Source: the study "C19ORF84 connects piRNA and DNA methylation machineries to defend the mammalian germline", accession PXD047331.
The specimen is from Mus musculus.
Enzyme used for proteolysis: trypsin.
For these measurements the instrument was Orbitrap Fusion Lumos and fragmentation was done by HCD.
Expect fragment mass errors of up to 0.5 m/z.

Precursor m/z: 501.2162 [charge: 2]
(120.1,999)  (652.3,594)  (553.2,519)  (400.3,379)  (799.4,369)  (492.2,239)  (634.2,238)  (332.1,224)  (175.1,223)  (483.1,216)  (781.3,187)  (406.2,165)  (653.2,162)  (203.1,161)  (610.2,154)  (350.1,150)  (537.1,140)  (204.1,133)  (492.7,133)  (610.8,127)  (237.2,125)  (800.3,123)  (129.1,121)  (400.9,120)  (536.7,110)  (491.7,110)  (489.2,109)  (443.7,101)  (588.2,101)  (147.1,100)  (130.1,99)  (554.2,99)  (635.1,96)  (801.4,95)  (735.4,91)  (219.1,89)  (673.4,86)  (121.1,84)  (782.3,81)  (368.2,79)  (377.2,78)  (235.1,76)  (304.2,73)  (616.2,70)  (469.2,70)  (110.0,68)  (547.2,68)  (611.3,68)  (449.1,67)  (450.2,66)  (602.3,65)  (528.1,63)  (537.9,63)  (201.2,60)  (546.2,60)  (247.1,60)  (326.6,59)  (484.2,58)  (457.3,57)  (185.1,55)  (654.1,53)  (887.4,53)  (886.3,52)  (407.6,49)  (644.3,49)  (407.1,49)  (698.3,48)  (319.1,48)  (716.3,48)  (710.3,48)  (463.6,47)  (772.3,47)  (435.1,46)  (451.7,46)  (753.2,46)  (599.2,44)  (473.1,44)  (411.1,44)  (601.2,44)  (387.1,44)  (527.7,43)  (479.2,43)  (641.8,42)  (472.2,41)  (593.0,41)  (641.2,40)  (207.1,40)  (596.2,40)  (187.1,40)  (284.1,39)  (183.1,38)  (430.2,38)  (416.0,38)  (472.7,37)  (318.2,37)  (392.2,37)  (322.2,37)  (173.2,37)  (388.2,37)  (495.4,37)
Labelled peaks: 120.1 is immonium F, 129.1 is y1-H2O+, 147.1 is y1+, 175.1 is a2+, 185.1 is b2-H2O+, 187.1 is y2-NH3+, 203.1 is b2+, 204.1 is y2+, 319.1 is y3+, 332.1 is b3-H2O+, 350.1 is b3+, 400.3 is y7++, 406.2 is y4+, 407.1 is y4+ iso1, 443.7 is y8++, 449.1 is b4+, 492.2 is parent-H2O++, 553.2 is y5+, 554.2 is y5+ iso1, 596.2 is b5+, 652.3 is y6+, 653.2 is y6+ iso1, 799.4 is y7+, 800.3 is y7+ iso1, 886.3 is y8+
Best candidate: DSFVM[+15.9949]SDGK
Probability: 0.99
Modifications: oxidation on M5 | Calculated mass: 1000.4172 Da | Share of listed intensity explained: 49% | Source protein: Piwi-like protein 2 (Piwil2, Q8CDG1) | Taxon: Mus musculus | Precursor neutral mass: 1000.418 Da